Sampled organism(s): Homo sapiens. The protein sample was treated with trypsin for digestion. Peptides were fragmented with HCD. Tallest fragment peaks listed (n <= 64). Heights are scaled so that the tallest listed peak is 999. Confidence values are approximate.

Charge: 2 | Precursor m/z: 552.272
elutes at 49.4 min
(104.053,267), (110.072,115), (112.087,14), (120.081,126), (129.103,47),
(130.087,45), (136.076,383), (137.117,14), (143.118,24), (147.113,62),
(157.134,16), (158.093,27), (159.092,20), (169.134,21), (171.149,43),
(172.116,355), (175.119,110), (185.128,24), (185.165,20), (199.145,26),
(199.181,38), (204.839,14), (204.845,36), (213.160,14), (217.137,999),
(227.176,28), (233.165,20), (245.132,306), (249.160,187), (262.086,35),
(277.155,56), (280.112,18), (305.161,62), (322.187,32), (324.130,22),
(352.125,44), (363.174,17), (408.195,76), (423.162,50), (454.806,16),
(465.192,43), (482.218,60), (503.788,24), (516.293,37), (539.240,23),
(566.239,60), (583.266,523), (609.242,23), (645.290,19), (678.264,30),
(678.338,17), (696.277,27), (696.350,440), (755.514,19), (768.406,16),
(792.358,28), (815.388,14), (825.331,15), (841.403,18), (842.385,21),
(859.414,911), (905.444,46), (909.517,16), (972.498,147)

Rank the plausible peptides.
MLYITC[Carbamidomethyl]FR (0.99)

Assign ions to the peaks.
104.053 → M immonium
112.087 → R-17 immonium
120.081 → F immonium
136.076 → Y immonium
158.093 → y1-17
175.119 → y1
217.137 → a2
245.132 → b2
249.160 → LY-28 internal
262.086 → TC[Carbamidomethyl] internal
277.155 → LY internal
305.161 → y2-17
322.187 → y2
408.195 → b3
465.192 → y3-17
482.218 → y3
566.239 → y4-17
583.266 → y4
678.338 → y5-18
696.350 → y5
841.403 → y6-18
842.385 → y6-17
859.414 → y6
972.498 → y7

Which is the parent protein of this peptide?
Tetratricopeptide repeat protein 21B (TTC21B, Q7Z4L5), residues 706 to 713.

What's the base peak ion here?
m/z 217.137 = a2; the first 2 residues (ML), charge 1+, minus CO.

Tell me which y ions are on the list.
y1, y2, y3, y4, y5, y6 and y7.